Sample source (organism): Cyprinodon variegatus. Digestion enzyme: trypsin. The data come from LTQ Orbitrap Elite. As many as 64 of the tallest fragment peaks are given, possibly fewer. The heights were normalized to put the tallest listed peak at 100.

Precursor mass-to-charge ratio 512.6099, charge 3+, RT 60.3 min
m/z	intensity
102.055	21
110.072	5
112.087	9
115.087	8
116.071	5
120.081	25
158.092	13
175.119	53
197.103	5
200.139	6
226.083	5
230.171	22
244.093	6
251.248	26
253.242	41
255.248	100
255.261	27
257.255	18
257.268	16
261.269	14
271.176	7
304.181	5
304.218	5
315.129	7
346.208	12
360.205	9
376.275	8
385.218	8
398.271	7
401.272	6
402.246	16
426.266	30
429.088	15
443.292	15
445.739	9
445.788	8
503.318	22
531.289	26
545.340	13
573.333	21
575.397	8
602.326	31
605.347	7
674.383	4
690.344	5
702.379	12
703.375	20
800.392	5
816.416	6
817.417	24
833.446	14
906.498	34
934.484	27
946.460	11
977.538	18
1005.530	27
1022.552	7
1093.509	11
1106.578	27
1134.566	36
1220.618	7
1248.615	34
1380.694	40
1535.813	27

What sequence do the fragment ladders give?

Charge 3+ and m/z 512.6099 put the neutral mass of the precursor at 1534.808 Da.

Here is the y series, read from the C-terminus and starting from water plus a proton (19.018):
y1 175.119: +156.101 = R
y3 402.246: +227.127 = a mass that would fit A + R, or L/I + N, or Q + V
y4 531.289: +129.043 = E
y5 602.326: +71.037 = A
y6 703.375: +101.049 = T
y7 817.417: +114.042 = N
y8 946.460: +129.043 = E
Remaining mass between the last y ion and MH+: 589.36 = a stretch of undetermined residues

b series, N-terminal residue first, counted from a proton (1.007):
b2 443.292: +442.285 = a mass that would fit G + R, or N + V, after taking off the terminal +229.16
b 833.446: +390.154 = a stretch of undetermined residues
b 1005.530: +172.084 = a mass that would fit A + T
b 1134.566: +129.036 = E
b 1248.615: +114.049 = N
Difference between MH+ less water and the last b ion: 269.19 = a mass that would fit L/I + R

Between the cleavages of b 443.292 and y 946.460, by the precursor mass: 147.07 = F
Between the cleavages of b 1248.615 and y 175.119, by the precursor mass: 113.09 = L/I

From these steps alone: [442.285]FENTAENLR. Mass does not tell L from I, so L stands for either.

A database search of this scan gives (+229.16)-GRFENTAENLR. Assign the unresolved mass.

442.285 = (+229.16)-GR (calculated 442.286)
Its calculated mass is 1534.805 Da, and the precursor gives 1534.808.

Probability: 0.99
Fragment assignments: y(1) (175.12) | b(8) (1134.57) | b(9) (1248.62) | y(5) (602.33) | b(2)-NH3 (426.27) | b(7) (1005.53) | p (1535.81) | a(8) (1106.58) | y(4) (531.29) | immonium F (120.08) | y(7) (817.42) | whole tag (230.17) | immonium E (102.06) | b(3)-NH3 (573.33) | y(6) (703.38) | a(7) (977.54) | y(3) (402.25) | b(2) (443.29) | b(5) (833.45) | y(1)-NH3 (158.09) | b(4)-NH3 (702.38) | y(8) (946.46) | immonium R-NH3 (112.09) | b(4)++ (360.21) | y(3)-NH3 (385.22) | y(2)-NH3 (271.18) | internal AEN (315.13) | a(9) (1220.62) | internal EN (244.09) | b(5)-NH3 (816.42) | internal EN-H2O (226.08) | y(7)-NH3 (800.39)